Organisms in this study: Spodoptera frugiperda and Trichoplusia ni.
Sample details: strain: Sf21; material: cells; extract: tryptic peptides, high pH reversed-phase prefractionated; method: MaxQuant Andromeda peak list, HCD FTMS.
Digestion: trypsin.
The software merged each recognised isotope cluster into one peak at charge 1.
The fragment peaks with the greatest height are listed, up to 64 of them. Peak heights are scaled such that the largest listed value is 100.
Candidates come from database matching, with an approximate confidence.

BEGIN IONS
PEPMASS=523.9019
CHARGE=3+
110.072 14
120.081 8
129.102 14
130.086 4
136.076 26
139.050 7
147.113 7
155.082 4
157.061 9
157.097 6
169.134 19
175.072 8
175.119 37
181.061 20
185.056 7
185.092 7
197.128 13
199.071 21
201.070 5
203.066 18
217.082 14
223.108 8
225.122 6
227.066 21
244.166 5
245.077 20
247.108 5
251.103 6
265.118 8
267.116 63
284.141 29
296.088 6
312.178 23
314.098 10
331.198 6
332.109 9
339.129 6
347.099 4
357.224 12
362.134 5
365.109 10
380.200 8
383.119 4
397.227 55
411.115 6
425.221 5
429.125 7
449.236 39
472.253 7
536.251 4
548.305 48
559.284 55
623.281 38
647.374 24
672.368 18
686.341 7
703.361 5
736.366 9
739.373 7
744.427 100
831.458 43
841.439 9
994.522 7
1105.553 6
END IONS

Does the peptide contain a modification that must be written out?
The answer is no.

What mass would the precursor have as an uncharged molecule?
Using (m/z − 1.00728) × 3, the mass is 1568.684 Da.

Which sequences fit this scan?
EDSDEYSPVVHHR
Posterior probability: 0.99

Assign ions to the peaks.
immonium H 110.072
immonium Y 136.076
internal SP-CO 157.097
internal PV-CO 169.134
internal DS-CO 175.072
y1 175.119
internal DS-H2O 185.056
internal SP 185.092
internal PV 197.128
internal DS 203.066
a2 217.082
internal YS-CO 223.108
y3++ 225.122
b2-H2O 227.066
b2 245.077
internal YS 251.103
y2 312.178
b3-H2O 314.098
b3 332.109
b4-H2O 429.125
y3 449.236
y4 548.305
y5 647.374
y6 744.427
y7 831.458
y8 994.522
y9-H2O 1105.553

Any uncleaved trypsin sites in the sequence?
It has none.

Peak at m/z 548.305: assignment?
That's y4 at m/z 548.305, in other words the last 4 residues (VHHR), charge 1+.